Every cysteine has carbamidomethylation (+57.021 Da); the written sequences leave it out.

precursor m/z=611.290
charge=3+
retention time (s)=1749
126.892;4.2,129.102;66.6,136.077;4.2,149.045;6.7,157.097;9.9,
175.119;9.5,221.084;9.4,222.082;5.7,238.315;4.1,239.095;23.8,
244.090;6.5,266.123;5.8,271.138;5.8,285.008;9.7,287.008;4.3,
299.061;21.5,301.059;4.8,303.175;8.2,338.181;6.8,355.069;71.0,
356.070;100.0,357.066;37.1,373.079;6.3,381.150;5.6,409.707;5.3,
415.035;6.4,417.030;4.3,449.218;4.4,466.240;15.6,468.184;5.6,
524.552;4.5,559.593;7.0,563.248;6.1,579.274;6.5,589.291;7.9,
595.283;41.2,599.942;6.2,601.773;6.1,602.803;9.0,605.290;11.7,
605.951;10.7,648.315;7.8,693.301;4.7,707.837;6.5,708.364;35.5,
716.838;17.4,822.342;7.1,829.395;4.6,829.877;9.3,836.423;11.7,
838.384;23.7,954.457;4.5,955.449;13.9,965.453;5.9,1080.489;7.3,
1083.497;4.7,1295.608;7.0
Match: GVNEHSKDEQLEQYR - 99%
Formula: C76H118N24O29
Calculated monoisotopic mass: 1830.8497 Da
Share of listed intensity explained: 43%
Cleavages seen: 12 of 14
Protein match: Catalase (BATR1942_17545, A0ABM5M350)
Neutral mass: 1830.848 Da
Order not shown by the fragments: G1-V2, S6-K7
Explained peaks:
129.102  a2
136.077  immonium Y
157.097  b2
175.119  y1
244.090  internal NE
271.138  b3
338.181  y2
381.150  internal NEH
409.707  y6-H2O^2
449.218  y3-NH3
466.240  y3
468.184  internal NEHS
595.283  y4
605.290  parent-H2O^3
648.315  y10^2
707.837  y11-H2O^2
708.364  y5
716.838  y11^2
829.877  y13-NH3^2
836.423  y6
838.384  y13^2
965.453  y7
1080.489  y8
1295.608  y10

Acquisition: The sample originates from Bacillus atrophaeus ATCC 9372. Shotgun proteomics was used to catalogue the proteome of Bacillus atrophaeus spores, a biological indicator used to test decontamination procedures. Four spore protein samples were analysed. Sample details: strain: ATCC 9372; material: spores; extract: SDS-PAGE single band, trypsin digest. enzyme=trypsin. Note that the instrument was Q Exactive HF.